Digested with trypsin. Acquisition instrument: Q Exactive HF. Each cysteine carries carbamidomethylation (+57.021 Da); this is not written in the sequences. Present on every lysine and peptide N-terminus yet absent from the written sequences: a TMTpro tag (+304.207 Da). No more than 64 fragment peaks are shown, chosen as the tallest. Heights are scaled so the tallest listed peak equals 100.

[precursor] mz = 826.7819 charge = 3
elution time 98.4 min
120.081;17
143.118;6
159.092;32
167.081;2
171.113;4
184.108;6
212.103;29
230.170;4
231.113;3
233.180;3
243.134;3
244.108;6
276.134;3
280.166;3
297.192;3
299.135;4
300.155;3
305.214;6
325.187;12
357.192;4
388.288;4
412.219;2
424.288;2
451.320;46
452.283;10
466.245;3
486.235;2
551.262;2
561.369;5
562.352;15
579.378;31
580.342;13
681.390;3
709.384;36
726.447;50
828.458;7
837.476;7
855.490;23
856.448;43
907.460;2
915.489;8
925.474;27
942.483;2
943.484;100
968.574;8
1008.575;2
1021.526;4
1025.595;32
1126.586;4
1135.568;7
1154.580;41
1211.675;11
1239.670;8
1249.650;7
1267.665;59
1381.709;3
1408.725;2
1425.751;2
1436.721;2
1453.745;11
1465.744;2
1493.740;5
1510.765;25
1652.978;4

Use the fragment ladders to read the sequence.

Taking the precursor at m/z 826.7819 with its charge of 3+, we get a neutral mass of 2477.324 Da.

From the C-terminus, the y series, with water plus one proton (19.018) as its origin:
y1 451.320: +432.302 = K(+304.21)
y2 579.378: +128.058 = Q
y3 726.447: +147.069 = F
y4 855.490: +129.043 = E
y5 968.574: +113.084 = L/I
y6 1025.595: +57.021 = G
y7 1211.675: +186.080 = W
Subtracting the last y ion from MH+: 1266.66 = an unassigned stretch

b series, read from the N-terminus, starting from a proton (1.007):
b1 452.283: +451.276 = F with the terminal +304.21
b2 580.342: +128.059 = Q
b3 709.384: +129.042 = E
b4 856.448: +147.064 = F
b5 943.484: +87.036 = S
b7 1154.580: +211.096 = a gap that may be N + P (this step gives no order)
b8 1267.665: +113.085 = L/I
b9 1453.745: +186.080 = W
b10 1510.765: +57.020 = G

So far the sequence reads FQEFS<gap 211.096>LWGLEFQK, with masses in place of the unread parts. L stands for leucine or isoleucine, which have the same mass.

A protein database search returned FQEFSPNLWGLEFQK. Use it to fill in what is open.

PN weighs 211.096, for the gap of 211.096.
The peptide's calculated mass is 2477.324 Da.

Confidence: 0.99
Labelled peaks: b5+ = 943.48 | b8+ = 1267.67 | y3+ = 726.45 | y1+ = 451.32 | b4+ = 856.45 | b7+ = 1154.58 | b3+ = 709.38 | y6+ = 1025.60 | W immonium = 159.09 | y2+ = 579.38 | int PN = 212.10 | b5-H2O+ = 925.47 | b10+ = 1510.77 | y4+ = 855.49 | F immonium = 120.08 | y2-NH3+ = 562.35 | b2+ = 580.34 | int PNL = 325.19 | b9+ = 1453.75 | y7+ = 1211.68 | b1+ = 452.28 | a5+ = 915.49 | precursor++ = 1239.67 | y5+ = 968.57 | a4+ = 828.46 | y4-H2O+ = 837.48 | b8-H2O+ = 1249.65 | tag ion = 305.21 | int WG = 244.11 | int GL-CO = 143.12 | int PN-CO = 184.11 | b10-NH3+ = 1493.74 | y2-H2O+ = 561.37 | int GL = 171.11 | int SPN = 299.14 | int LWG = 357.19 | a7+ = 1126.59 | a3+ = 681.39 | int GLE = 300.16 | int LE = 243.13 | int FQ = 276.13 | int WGLE = 486.24 | int SPNL = 412.22 | a1+ = 424.29 | b9-NH3+ = 1436.72 | a9+ = 1425.75 | y6-NH3+ = 1008.58